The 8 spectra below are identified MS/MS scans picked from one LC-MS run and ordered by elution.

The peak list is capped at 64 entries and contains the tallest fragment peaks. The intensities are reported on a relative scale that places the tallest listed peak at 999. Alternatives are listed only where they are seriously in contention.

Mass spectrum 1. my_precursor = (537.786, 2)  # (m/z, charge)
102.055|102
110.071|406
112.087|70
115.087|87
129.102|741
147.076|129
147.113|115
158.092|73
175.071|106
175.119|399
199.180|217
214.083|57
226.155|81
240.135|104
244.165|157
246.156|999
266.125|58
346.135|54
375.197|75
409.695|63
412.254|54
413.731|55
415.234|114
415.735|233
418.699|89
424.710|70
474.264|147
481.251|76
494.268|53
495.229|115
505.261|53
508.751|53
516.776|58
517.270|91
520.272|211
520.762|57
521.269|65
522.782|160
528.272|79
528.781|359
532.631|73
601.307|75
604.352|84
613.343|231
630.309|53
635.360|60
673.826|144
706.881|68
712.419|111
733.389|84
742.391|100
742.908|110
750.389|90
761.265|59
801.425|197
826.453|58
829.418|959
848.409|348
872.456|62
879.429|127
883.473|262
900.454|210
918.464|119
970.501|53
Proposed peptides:
- SSGNVRVEAR (confidence 99%)
Identified fragments:
102.055|102 = imm E
110.071|406 = n/a
112.087|70 = imm R-NH3
115.087|87 = n/a
129.102|741 = n/a
147.076|129 = a(2)
147.113|115 = n/a
158.092|73 = y(1)-NH3
175.071|106 = b(2)
175.119|399 = y(1)
199.180|217 = n/a
214.083|57 = b(3)-H2O
226.155|81 = n/a
240.135|104 = n/a
244.165|157 = n/a
246.156|999 = y(2)
266.125|58 = n/a
346.135|54 = b(4)
375.197|75 = y(3)
409.695|63 = n/a
412.254|54 = n/a
413.731|55 = y(7)-NH3^2+
415.234|114 = n/a
415.735|233 = n/a
418.699|89 = n/a
424.710|70 = n/a
474.264|147 = y(4)
481.251|76 = n/a
494.268|53 = y(9)^2+
495.229|115 = n/a
505.261|53 = n/a
508.751|53 = n/a
516.776|58 = n/a
517.270|91 = n/a
520.272|211 = n/a
520.762|57 = n/a
521.269|65 = n/a
522.782|160 = n/a
528.272|79 = n/a
528.781|359 = p-H2O^2+
532.631|73 = n/a
601.307|75 = b(6)
604.352|84 = n/a
613.343|231 = y(5)-NH3
630.309|53 = n/a
635.360|60 = n/a
673.826|144 = n/a
706.881|68 = n/a
712.419|111 = y(6)-NH3
733.389|84 = n/a
742.391|100 = n/a
742.908|110 = n/a
750.389|90 = n/a
761.265|59 = n/a
801.425|197 = a(8)
826.453|58 = y(7)-NH3
829.418|959 = b(8)
848.409|348 = n/a
872.456|62 = a(9)
879.429|127 = n/a
883.473|262 = y(8)-NH3
900.454|210 = b(9)
918.464|119 = n/a
970.501|53 = y(9)-NH3

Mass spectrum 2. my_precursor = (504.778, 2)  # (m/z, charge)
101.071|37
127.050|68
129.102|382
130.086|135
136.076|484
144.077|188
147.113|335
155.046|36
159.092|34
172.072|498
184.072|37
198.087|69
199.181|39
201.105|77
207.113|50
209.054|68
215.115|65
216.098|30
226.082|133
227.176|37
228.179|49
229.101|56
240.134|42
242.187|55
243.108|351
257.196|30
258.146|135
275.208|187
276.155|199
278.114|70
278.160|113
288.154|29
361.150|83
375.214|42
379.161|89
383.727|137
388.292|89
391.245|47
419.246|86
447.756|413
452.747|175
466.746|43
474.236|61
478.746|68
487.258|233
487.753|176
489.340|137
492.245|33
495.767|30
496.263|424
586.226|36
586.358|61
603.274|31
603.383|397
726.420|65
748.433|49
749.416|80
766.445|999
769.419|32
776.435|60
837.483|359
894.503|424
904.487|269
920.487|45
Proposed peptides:
- NGAYNTLKK (confidence 99%)
Identified fragments:
101.071|37 = n/a
127.050|68 = n/a
129.102|382 = y(1)-H2O
130.086|135 = y(1)-NH3
136.076|484 = imm Y
144.077|188 = a(2)
147.113|335 = y(1)
155.046|36 = b(2)-NH3
159.092|34 = n/a
172.072|498 = b(2)
184.072|37 = n/a
198.087|69 = internal-NT-H2O
199.181|39 = n/a
201.105|77 = n/a
207.113|50 = n/a
209.054|68 = n/a
215.115|65 = a(3)
216.098|30 = internal-NT
226.082|133 = b(3)-NH3
227.176|37 = n/a
228.179|49 = n/a
229.101|56 = n/a
240.134|42 = n/a
242.187|55 = internal-LK
243.108|351 = b(3)
257.196|30 = y(2)-H2O
258.146|135 = n/a
275.208|187 = y(2)
276.155|199 = n/a
278.114|70 = internal-YN
278.160|113 = n/a
288.154|29 = n/a
361.150|83 = internal-YNT-H2O
375.214|42 = y(6)-NH3^2+
379.161|89 = internal-YNT
383.727|137 = y(6)^2+
388.292|89 = y(3)
391.245|47 = n/a
419.246|86 = y(7)^2+
447.756|413 = y(8)^2+
452.747|175 = n/a
466.746|43 = n/a
474.236|61 = n/a
478.746|68 = n/a
487.258|233 = n/a
487.753|176 = n/a
489.340|137 = y(4)
492.245|33 = internal-YNTL
495.767|30 = p-H2O^2+
496.263|424 = p-NH3^2+
586.226|36 = n/a
586.358|61 = y(5)-NH3
603.274|31 = n/a
603.383|397 = y(5)
726.420|65 = n/a
748.433|49 = y(6)-H2O
749.416|80 = y(6)-NH3
766.445|999 = y(6)
769.419|32 = n/a
776.435|60 = n/a
837.483|359 = y(7)
894.503|424 = y(8)
904.487|269 = n/a
920.487|45 = n/a

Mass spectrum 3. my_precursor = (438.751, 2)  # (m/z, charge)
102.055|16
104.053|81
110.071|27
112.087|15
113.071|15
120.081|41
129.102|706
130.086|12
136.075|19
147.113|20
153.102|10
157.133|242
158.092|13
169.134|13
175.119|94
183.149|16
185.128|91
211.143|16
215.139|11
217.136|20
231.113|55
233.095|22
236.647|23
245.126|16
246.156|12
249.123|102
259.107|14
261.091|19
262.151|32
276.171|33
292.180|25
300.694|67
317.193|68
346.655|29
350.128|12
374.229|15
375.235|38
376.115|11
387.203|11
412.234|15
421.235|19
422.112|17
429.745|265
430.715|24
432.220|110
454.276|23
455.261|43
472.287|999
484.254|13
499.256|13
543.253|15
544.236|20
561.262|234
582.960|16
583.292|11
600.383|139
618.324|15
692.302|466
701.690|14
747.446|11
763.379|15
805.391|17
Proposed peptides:
- EFKPLSR (confidence 99%)
Identified fragments:
102.055|16 = a(1)
104.053|81 = n/a
110.071|27 = n/a
112.087|15 = imm R-NH3
113.071|15 = n/a
120.081|41 = imm F
129.102|706 = n/a
130.086|12 = n/a
136.075|19 = n/a
147.113|20 = n/a
153.102|10 = n/a
157.133|242 = n/a
158.092|13 = y(1)-NH3
169.134|13 = n/a
175.119|94 = y(1)
183.149|16 = internal-PL-CO
185.128|91 = n/a
211.143|16 = internal-PL
215.139|11 = n/a
217.136|20 = n/a
231.113|55 = n/a
233.095|22 = n/a
236.647|23 = y(4)^2+
245.126|16 = y(2)-NH3
246.156|12 = n/a
249.123|102 = a(2)
259.107|14 = b(2)-H2O
261.091|19 = n/a
262.151|32 = y(2)
276.171|33 = internal-FK
292.180|25 = y(5)-NH3^2+
300.694|67 = y(5)^2+
317.193|68 = n/a
346.655|29 = n/a
350.128|12 = n/a
374.229|15 = y(6)^2+
375.235|38 = y(3)
376.115|11 = n/a
387.203|11 = b(3)-H2O
412.234|15 = n/a
421.235|19 = n/a
422.112|17 = n/a
429.745|265 = p-H2O^2+
430.715|24 = n/a
432.220|110 = n/a
454.276|23 = y(4)-H2O
455.261|43 = y(4)-NH3
472.287|999 = y(4)
484.254|13 = b(4)-H2O
499.256|13 = n/a
543.253|15 = n/a
544.236|20 = n/a
561.262|234 = n/a
582.960|16 = n/a
583.292|11 = n/a
600.383|139 = y(5)
618.324|15 = n/a
692.302|466 = n/a
701.690|14 = n/a
747.446|11 = y(6)
763.379|15 = n/a
805.391|17 = n/a
Another precursor seems to contribute: ALMEDAAR, charge 2, m/z 438.72; its peaks: b(2) at 185.128, y(2) at 246.156, y(3) at 317.193, y(4) at 432.220, y(5) at 561.262, y(6) at 692.302, y(7) at 805.391

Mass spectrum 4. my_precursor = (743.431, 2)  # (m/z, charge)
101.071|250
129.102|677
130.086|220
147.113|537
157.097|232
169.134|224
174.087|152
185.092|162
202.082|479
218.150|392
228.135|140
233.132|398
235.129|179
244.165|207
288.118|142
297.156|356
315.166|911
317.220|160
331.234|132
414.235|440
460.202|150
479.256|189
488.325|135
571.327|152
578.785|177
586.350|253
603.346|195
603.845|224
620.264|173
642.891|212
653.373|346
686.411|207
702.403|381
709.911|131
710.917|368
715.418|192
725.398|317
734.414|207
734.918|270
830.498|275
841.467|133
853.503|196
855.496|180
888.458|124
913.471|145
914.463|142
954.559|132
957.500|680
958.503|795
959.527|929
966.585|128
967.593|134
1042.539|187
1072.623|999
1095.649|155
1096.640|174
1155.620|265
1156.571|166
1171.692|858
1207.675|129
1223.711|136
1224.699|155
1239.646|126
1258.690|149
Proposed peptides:
- NSIVIEKEEILAK (confidence 99%)
Identified fragments:
101.071|250 = n/a
129.102|677 = y(1)-H2O
130.086|220 = y(1)-NH3
147.113|537 = y(1)
157.097|232 = n/a
169.134|224 = n/a
174.087|152 = a(2)
185.092|162 = n/a
202.082|479 = b(2)
218.150|392 = y(2)
228.135|140 = n/a
233.132|398 = n/a
235.129|179 = n/a
244.165|207 = n/a
288.118|142 = n/a
297.156|356 = b(3)-H2O
315.166|911 = b(3)
317.220|160 = n/a
331.234|132 = y(3)
414.235|440 = b(4)
460.202|150 = n/a
479.256|189 = n/a
488.325|135 = n/a
571.327|152 = n/a
578.785|177 = n/a
586.350|253 = y(10)^2+
603.346|195 = n/a
603.845|224 = n/a
620.264|173 = n/a
642.891|212 = y(11)^2+
653.373|346 = n/a
686.411|207 = y(12)^2+
702.403|381 = y(6)
709.911|131 = n/a
710.917|368 = n/a
715.418|192 = n/a
725.398|317 = n/a
734.414|207 = n/a
734.918|270 = p-NH3^2+
830.498|275 = y(7)
841.467|133 = n/a
853.503|196 = n/a
855.496|180 = n/a
888.458|124 = n/a
913.471|145 = n/a
914.463|142 = n/a
954.559|132 = n/a
957.500|680 = n/a
958.503|795 = n/a
959.527|929 = n/a
966.585|128 = n/a
967.593|134 = n/a
1042.539|187 = b(9)
1072.623|999 = y(9)
1095.649|155 = n/a
1096.640|174 = n/a
1155.620|265 = b(10)
1156.571|166 = n/a
1171.692|858 = y(10)
1207.675|129 = n/a
1223.711|136 = n/a
1224.699|155 = n/a
1239.646|126 = n/a
1258.690|149 = n/a

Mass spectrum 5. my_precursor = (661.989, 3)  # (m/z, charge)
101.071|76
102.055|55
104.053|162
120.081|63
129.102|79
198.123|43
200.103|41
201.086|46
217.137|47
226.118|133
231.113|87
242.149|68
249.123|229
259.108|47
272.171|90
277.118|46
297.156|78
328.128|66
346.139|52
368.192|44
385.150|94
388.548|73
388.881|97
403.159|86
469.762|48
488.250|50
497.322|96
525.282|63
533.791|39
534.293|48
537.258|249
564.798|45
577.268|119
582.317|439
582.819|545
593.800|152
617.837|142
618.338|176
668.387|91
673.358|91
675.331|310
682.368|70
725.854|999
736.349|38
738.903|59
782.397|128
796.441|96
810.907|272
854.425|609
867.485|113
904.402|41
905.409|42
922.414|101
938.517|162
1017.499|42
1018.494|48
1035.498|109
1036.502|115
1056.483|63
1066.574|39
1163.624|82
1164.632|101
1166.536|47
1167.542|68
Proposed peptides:
- EFSGITYLPRQDGSSNGR (confidence 99%)
Identified fragments:
101.071|76 = imm Q
102.055|55 = a(1)
104.053|162 = n/a
120.081|63 = imm F
129.102|79 = n/a
198.123|43 = n/a
200.103|41 = n/a
201.086|46 = n/a
217.137|47 = n/a
226.118|133 = n/a
231.113|87 = n/a
242.149|68 = n/a
249.123|229 = a(2)
259.108|47 = b(2)-H2O
272.171|90 = n/a
277.118|46 = b(2)
297.156|78 = n/a
328.128|66 = n/a
346.139|52 = b(3)-H2O
368.192|44 = n/a
385.150|94 = n/a
388.548|73 = n/a
388.881|97 = n/a
403.159|86 = b(4)-H2O
469.762|48 = n/a
488.250|50 = n/a
497.322|96 = n/a
525.282|63 = n/a
533.791|39 = n/a
534.293|48 = n/a
537.258|249 = y(10)^2+
564.798|45 = n/a
577.268|119 = y(6)
582.317|439 = n/a
582.819|545 = n/a
593.800|152 = y(11)^2+
617.837|142 = n/a
618.338|176 = n/a
668.387|91 = n/a
673.358|91 = n/a
675.331|310 = y(12)^2+
682.368|70 = n/a
725.854|999 = y(13)^2+
736.349|38 = n/a
738.903|59 = n/a
782.397|128 = y(14)^2+
796.441|96 = n/a
810.907|272 = y(15)^2+
854.425|609 = y(16)^2+
867.485|113 = n/a
904.402|41 = n/a
905.409|42 = n/a
922.414|101 = n/a
938.517|162 = n/a
1017.499|42 = n/a
1018.494|48 = n/a
1035.498|109 = n/a
1036.502|115 = n/a
1056.483|63 = y(10)-NH3
1066.574|39 = n/a
1163.624|82 = n/a
1164.632|101 = n/a
1166.536|47 = n/a
1167.542|68 = n/a
Another precursor seems to contribute: EAVSKDYEIMLQAPQAAQGNPKPR, charge 4, m/z 661.09; its peaks: b(2) at 201.086, y(2) at 272.171, y(4) at 497.322, y(6) at 668.387, y(7) at 796.441, y(8) at 867.485, b(8) at 922.414, y(9) at 938.517, b(9) at 1035.498, y(10) at 1066.574, y(11) at 1163.624, b(10) at 1166.536

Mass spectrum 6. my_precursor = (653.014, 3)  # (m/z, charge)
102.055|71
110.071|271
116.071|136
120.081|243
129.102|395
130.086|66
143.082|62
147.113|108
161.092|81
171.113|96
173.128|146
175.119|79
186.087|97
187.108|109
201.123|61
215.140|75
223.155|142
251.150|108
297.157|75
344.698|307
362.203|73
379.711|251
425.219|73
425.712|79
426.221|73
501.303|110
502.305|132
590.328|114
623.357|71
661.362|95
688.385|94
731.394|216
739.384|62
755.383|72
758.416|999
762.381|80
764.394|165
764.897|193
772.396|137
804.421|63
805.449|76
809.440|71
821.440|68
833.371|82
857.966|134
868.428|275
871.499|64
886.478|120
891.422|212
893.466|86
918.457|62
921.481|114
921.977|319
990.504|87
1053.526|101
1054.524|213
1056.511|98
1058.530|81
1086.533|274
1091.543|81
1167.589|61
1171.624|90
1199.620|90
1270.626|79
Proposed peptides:
- RNAGPGVSEFAIPAGTSAVR (confidence 90%)
Identified fragments:
102.055|71 = imm E
110.071|271 = n/a
116.071|136 = n/a
120.081|243 = imm F
129.102|395 = n/a
130.086|66 = n/a
143.082|62 = n/a
147.113|108 = n/a
161.092|81 = n/a
171.113|96 = n/a
173.128|146 = n/a
175.119|79 = y(1)
186.087|97 = n/a
187.108|109 = n/a
201.123|61 = n/a
215.140|75 = n/a
223.155|142 = n/a
251.150|108 = n/a
297.157|75 = n/a
344.698|307 = n/a
362.203|73 = n/a
379.711|251 = y(8)^2+
425.219|73 = n/a
425.712|79 = b(9)-H2O^2+
426.221|73 = n/a
501.303|110 = n/a
502.305|132 = n/a
590.328|114 = y(6)
623.357|71 = n/a
661.362|95 = y(7)
688.385|94 = n/a
731.394|216 = y(15)^2+
739.384|62 = b(8)
755.383|72 = n/a
758.416|999 = y(8)
762.381|80 = n/a
764.394|165 = n/a
764.897|193 = n/a
772.396|137 = n/a
804.421|63 = n/a
805.449|76 = n/a
809.440|71 = n/a
821.440|68 = n/a
833.371|82 = n/a
857.966|134 = n/a
868.428|275 = b(9)
871.499|64 = y(9)
886.478|120 = n/a
891.422|212 = n/a
893.466|86 = n/a
918.457|62 = n/a
921.481|114 = n/a
921.977|319 = n/a
990.504|87 = n/a
1053.526|101 = n/a
1054.524|213 = n/a
1056.511|98 = n/a
1058.530|81 = n/a
1086.533|274 = b(11)
1091.543|81 = n/a
1167.589|61 = n/a
1171.624|90 = a(12)
1199.620|90 = b(12)
1270.626|79 = n/a

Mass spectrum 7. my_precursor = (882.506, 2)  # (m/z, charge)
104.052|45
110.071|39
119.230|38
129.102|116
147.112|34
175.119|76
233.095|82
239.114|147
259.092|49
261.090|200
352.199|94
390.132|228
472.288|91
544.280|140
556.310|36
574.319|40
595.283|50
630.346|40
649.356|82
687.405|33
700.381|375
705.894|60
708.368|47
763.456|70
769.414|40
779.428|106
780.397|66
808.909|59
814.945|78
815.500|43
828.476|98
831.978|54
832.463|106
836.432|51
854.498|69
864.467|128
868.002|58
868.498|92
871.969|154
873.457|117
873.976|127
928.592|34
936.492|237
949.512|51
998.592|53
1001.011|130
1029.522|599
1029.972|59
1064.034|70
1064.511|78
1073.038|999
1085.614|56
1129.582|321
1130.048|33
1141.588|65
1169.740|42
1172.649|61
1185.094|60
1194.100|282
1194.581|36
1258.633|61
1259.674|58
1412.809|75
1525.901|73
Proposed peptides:
- THLNELQLKINEALK (confidence 99%)
Identified fragments:
104.052|45 = n/a
110.071|39 = imm H
119.230|38 = n/a
129.102|116 = y(1)-H2O
147.112|34 = y(1)
175.119|76 = n/a
233.095|82 = n/a
239.114|147 = b(2)
259.092|49 = n/a
261.090|200 = n/a
352.199|94 = b(3)
390.132|228 = n/a
472.288|91 = n/a
544.280|140 = n/a
556.310|36 = y(5)-H2O
574.319|40 = y(5)
595.283|50 = b(5)
630.346|40 = n/a
649.356|82 = n/a
687.405|33 = y(6)
700.381|375 = n/a
705.894|60 = n/a
708.368|47 = b(6)
763.456|70 = y(13)^2+
769.414|40 = n/a
779.428|106 = n/a
780.397|66 = n/a
808.909|59 = n/a
814.945|78 = n/a
815.500|43 = y(7)
828.476|98 = n/a
831.978|54 = y(14)^2+
832.463|106 = n/a
836.432|51 = b(7)
854.498|69 = n/a
864.467|128 = n/a
868.002|58 = n/a
868.498|92 = n/a
871.969|154 = n/a
873.457|117 = n/a
873.976|127 = n/a
928.592|34 = y(8)
936.492|237 = n/a
949.512|51 = b(8)
998.592|53 = n/a
1001.011|130 = n/a
1029.522|599 = n/a
1029.972|59 = n/a
1064.034|70 = n/a
1064.511|78 = n/a
1073.038|999 = n/a
1085.614|56 = n/a
1129.582|321 = n/a
1130.048|33 = n/a
1141.588|65 = n/a
1169.740|42 = y(10)
1172.649|61 = n/a
1185.094|60 = n/a
1194.100|282 = n/a
1194.581|36 = n/a
1258.633|61 = n/a
1259.674|58 = n/a
1412.809|75 = y(12)
1525.901|73 = y(13)

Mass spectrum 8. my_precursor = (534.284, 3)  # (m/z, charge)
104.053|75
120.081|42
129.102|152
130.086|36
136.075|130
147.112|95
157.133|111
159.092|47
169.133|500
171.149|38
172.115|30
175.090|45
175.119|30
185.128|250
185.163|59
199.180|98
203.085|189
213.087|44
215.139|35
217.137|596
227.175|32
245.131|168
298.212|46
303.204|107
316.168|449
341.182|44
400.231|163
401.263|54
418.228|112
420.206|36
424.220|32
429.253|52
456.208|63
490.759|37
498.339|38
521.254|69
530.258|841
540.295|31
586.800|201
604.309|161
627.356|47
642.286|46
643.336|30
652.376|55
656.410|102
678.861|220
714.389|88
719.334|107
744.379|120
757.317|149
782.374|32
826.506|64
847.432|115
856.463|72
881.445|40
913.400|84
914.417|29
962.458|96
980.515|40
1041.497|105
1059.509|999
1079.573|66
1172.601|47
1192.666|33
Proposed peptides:
- MAIDPKLIDDLNSR (confidence 90%)
Identified fragments:
104.053|75 = imm M
120.081|42 = n/a
129.102|152 = n/a
130.086|36 = n/a
136.075|130 = n/a
147.112|95 = n/a
157.133|111 = n/a
159.092|47 = n/a
169.133|500 = n/a
171.149|38 = n/a
172.115|30 = n/a
175.090|45 = a(2)
175.119|30 = y(1)
185.128|250 = n/a
185.163|59 = n/a
199.180|98 = n/a
203.085|189 = b(2)
213.087|44 = n/a
215.139|35 = n/a
217.137|596 = n/a
227.175|32 = n/a
245.131|168 = n/a
298.212|46 = n/a
303.204|107 = n/a
316.168|449 = b(3)
341.182|44 = n/a
400.231|163 = n/a
401.263|54 = n/a
418.228|112 = n/a
420.206|36 = n/a
424.220|32 = n/a
429.253|52 = n/a
456.208|63 = n/a
490.759|37 = b(9)-NH3^2+
498.339|38 = n/a
521.254|69 = n/a
530.258|841 = n/a
540.295|31 = n/a
586.800|201 = n/a
604.309|161 = y(5)
627.356|47 = n/a
642.286|46 = n/a
643.336|30 = y(11)^2+
652.376|55 = n/a
656.410|102 = n/a
678.861|220 = n/a
714.389|88 = n/a
719.334|107 = y(6)
744.379|120 = n/a
757.317|149 = n/a
782.374|32 = n/a
826.506|64 = n/a
847.432|115 = n/a
856.463|72 = n/a
881.445|40 = n/a
913.400|84 = n/a
914.417|29 = n/a
962.458|96 = n/a
980.515|40 = b(9)-NH3
1041.497|105 = n/a
1059.509|999 = n/a
1079.573|66 = n/a
1172.601|47 = n/a
1192.666|33 = n/a

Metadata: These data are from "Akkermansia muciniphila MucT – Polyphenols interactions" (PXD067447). The sample material stems from Akkermansia muciniphila ATCC BAA-835. Recorded for this sample: strain: MucT (ATCC BAA-835); material: cells; medium: basal medium; treatment: vehicle control; time: 21 h. Proteolytic enzyme: trypsin. Peptides were fragmented with HCD and the spectra were recorded on Orbitrap Exploris 480.